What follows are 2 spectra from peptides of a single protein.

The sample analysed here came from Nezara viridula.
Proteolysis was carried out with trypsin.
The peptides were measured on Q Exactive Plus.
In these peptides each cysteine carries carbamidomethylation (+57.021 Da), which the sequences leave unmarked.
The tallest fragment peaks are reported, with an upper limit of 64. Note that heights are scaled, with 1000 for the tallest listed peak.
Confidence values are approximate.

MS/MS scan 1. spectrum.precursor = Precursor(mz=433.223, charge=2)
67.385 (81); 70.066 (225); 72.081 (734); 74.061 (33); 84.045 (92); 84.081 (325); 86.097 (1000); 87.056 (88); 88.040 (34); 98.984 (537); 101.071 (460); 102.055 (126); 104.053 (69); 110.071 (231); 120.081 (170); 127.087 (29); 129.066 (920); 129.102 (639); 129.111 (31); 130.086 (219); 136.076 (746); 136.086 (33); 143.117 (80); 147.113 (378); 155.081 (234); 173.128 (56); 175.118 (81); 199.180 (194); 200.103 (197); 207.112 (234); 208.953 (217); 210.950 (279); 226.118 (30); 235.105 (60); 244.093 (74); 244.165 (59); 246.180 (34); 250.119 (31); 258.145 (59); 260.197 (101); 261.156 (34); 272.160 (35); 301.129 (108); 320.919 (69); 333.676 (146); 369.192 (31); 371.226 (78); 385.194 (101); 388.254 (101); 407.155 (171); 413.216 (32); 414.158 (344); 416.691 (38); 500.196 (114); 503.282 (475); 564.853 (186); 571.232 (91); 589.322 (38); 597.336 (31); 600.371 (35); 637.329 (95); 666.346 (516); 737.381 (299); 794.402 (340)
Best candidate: AGAYDQLK (confidence 0.99)
Fragment matches:
67.385 (81) = unassigned; 70.066 (225) = unassigned; 72.081 (734) = unassigned; 74.061 (33) = unassigned; 84.045 (92) = immonium Q-NH3; 84.081 (325) = immonium K-NH3; 86.097 (1000) = immonium L/I; 87.056 (88) = unassigned; 88.040 (34) = immonium D; 98.984 (537) = unassigned; 101.071 (460) = a2; 102.055 (126) = unassigned; 104.053 (69) = unassigned; 110.071 (231) = unassigned; 120.081 (170) = unassigned; 127.087 (29) = unassigned; 129.066 (920) = b2; 129.102 (639) = y1-H2O; 129.111 (31) = unassigned; 130.086 (219) = y1-NH3; 136.076 (746) = immonium Y; 136.086 (33) = unassigned; 143.117 (80) = unassigned; 147.113 (378) = y1; 155.081 (234) = unassigned; 173.128 (56) = unassigned; 175.118 (81) = unassigned; 199.180 (194) = unassigned; 200.103 (197) = b3; 207.112 (234) = unassigned; 208.953 (217) = unassigned; 210.950 (279) = unassigned; 226.118 (30) = unassigned; 235.105 (60) = unassigned; 244.093 (74) = int(DQ); 244.165 (59) = unassigned; 246.180 (34) = unassigned; 250.119 (31) = unassigned; 258.145 (59) = unassigned; 260.197 (101) = y2; 261.156 (34) = unassigned; 272.160 (35) = unassigned; 301.129 (108) = unassigned; 320.919 (69) = unassigned; 333.676 (146) = y5++; 369.192 (31) = y6++; 371.226 (78) = y3-NH3; 385.194 (101) = unassigned; 388.254 (101) = y3; 407.155 (171) = int(YDQ); 413.216 (32) = unassigned; 414.158 (344) = unassigned; 416.691 (38) = unassigned; 500.196 (114) = unassigned; 503.282 (475) = y4; 564.853 (186) = unassigned; 571.232 (91) = unassigned; 589.322 (38) = unassigned; 597.336 (31) = unassigned; 600.371 (35) = unassigned; 637.329 (95) = unassigned; 666.346 (516) = y5; 737.381 (299) = y6; 794.402 (340) = y7

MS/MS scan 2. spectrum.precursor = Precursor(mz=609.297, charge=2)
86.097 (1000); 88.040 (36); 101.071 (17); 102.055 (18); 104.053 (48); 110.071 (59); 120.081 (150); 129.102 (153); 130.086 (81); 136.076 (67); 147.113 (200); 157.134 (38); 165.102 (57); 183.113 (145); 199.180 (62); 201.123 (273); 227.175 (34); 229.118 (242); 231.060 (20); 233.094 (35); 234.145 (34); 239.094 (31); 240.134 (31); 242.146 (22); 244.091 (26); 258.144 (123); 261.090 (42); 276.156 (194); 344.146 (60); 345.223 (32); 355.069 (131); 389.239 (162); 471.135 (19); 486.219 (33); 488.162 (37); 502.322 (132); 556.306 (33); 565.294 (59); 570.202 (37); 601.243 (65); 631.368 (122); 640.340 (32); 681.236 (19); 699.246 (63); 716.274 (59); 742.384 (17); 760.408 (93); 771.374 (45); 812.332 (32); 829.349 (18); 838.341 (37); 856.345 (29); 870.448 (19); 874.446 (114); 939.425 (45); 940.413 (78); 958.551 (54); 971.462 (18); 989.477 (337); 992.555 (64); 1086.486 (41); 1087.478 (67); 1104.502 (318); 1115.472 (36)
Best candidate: LDDNEELIEK (confidence 0.99)
Fragment matches:
86.097 (1000) = immonium L/I; 88.040 (36) = immonium D; 101.071 (17) = unassigned; 102.055 (18) = immonium E; 104.053 (48) = unassigned; 110.071 (59) = unassigned; 120.081 (150) = unassigned; 129.102 (153) = y1-H2O; 130.086 (81) = y1-NH3; 136.076 (67) = unassigned; 147.113 (200) = y1; 157.134 (38) = unassigned; 165.102 (57) = unassigned; 183.113 (145) = unassigned; 199.180 (62) = int(LI-CO); 201.123 (273) = a2; 227.175 (34) = int(LI); 229.118 (242) = b2; 231.060 (20) = int(DD); 233.094 (35) = unassigned; 234.145 (34) = unassigned; 239.094 (31) = unassigned; 240.134 (31) = unassigned; 242.146 (22) = unassigned; 244.091 (26) = int(NE); 258.144 (123) = y2-H2O; 261.090 (42) = unassigned; 276.156 (194) = y2; 344.146 (60) = b3; 345.223 (32) = unassigned; 355.069 (131) = unassigned; 389.239 (162) = y3; 471.135 (19) = unassigned; 486.219 (33) = int(NEEL); 488.162 (37) = int(DNEE); 502.322 (132) = y4; 556.306 (33) = unassigned; 565.294 (59) = unassigned; 570.202 (37) = b5-NH3; 601.243 (65) = unassigned; 631.368 (122) = y5; 640.340 (32) = unassigned; 681.236 (19) = unassigned; 699.246 (63) = b6-NH3; 716.274 (59) = b6; 742.384 (17) = unassigned; 760.408 (93) = y6; 771.374 (45) = unassigned; 812.332 (32) = b7-NH3; 829.349 (18) = b7; 838.341 (37) = unassigned; 856.345 (29) = unassigned; 870.448 (19) = unassigned; 874.446 (114) = y7; 939.425 (45) = unassigned; 940.413 (78) = unassigned; 958.551 (54) = unassigned; 971.462 (18) = y8-H2O; 989.477 (337) = y8; 992.555 (64) = unassigned; 1086.486 (41) = y9-H2O; 1087.478 (67) = y9-NH3; 1104.502 (318) = y9; 1115.472 (36) = unassigned

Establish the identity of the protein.
Signal recognition particle 54 kDa protein (NEZAVI_LOCUS11415, A0A9P0HIP5).

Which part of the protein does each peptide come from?
AGAYDQLK (142-149), LDDNEELIEK (312-321).

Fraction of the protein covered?
They account for 18 of the protein's 505 residues (4%).